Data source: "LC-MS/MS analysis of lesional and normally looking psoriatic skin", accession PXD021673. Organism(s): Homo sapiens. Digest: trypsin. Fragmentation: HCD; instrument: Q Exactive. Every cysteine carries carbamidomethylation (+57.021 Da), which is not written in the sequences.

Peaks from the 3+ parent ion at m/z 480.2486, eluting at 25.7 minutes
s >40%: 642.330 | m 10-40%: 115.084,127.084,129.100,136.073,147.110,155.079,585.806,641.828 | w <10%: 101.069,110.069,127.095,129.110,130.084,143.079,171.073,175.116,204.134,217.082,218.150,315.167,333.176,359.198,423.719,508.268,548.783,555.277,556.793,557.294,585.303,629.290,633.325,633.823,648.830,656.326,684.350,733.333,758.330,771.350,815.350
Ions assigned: 218.150 [y2 +AK]; 555.277 [y5 +SSY]; 656.326 [y6 +T]; 771.350 [y7 +D]; 648.830 [y11++]; 684.350 [y12++ +A]; 115.084 [a2]
Match: AAQRLQDTSSYAK (fairly high)
Monoisotopic mass: 1437.7212 Da
Intensity explained: 12%
Backbone bonds with an ion: 6 of 12
Protein match: Desmoplakin (DSP, P15924)
Residues: 2760-2772
Residues the ladder does not order: Q3-Q6, S9-Y11, A12-K13